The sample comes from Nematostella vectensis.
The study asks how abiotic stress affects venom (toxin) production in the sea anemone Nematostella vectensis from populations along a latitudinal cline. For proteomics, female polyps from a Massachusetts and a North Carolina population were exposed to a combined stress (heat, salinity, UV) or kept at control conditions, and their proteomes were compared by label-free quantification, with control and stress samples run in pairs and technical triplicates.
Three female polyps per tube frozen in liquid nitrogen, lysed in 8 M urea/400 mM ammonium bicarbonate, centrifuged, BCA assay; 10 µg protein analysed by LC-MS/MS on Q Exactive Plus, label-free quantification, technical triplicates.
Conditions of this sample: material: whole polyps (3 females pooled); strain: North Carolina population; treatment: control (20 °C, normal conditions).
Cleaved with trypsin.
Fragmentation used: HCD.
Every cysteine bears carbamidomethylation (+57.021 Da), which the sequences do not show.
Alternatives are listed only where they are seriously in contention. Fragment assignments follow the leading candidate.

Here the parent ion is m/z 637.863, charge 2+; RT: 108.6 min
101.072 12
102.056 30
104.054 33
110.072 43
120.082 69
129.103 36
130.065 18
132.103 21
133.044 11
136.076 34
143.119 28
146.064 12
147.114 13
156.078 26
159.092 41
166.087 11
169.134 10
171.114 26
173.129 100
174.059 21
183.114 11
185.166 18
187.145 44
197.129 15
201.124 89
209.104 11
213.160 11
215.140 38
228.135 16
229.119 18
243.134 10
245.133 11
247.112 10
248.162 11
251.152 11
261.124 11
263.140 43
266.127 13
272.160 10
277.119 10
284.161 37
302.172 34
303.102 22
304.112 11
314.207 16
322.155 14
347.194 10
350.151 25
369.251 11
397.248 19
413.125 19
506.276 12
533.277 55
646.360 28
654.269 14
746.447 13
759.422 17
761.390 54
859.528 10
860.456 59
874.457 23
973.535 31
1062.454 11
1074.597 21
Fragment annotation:
| m/z | ion |
|---|---|
| 147.11 | y1 +K |
| 248.16 | y2 +T |
| 533.28 | y5 +PGM |
| 646.36 | y6 +L |
| 761.39 | y7 +D |
| 860.46 | y8 +V |
| 973.54 | y9 +L |
| 1074.60 | y10 +T |
| 201.12 | b2 +SL |
| 302.17 | b3 +T |
| 129.10 | y1-H2O |
| 183.11 | b2-H2O |
| 284.16 | b3-H2O |
| 397.25 | b4-H2O |
| 173.13 | a2 |
| 314.21 | internal TLV |
| 104.05 | immonium M |
Call: SLTLVDLPGMTK
Assignment confidence: confident, 99%
Monoisotopic mass: 1273.6952 Da | Bonds covered: 8 of 11 | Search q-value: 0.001 | Taxon: Nematostella vectensis | Precursor neutral mass: 1273.711 Da | Order not shown by the fragments: S1-L2, P8-M10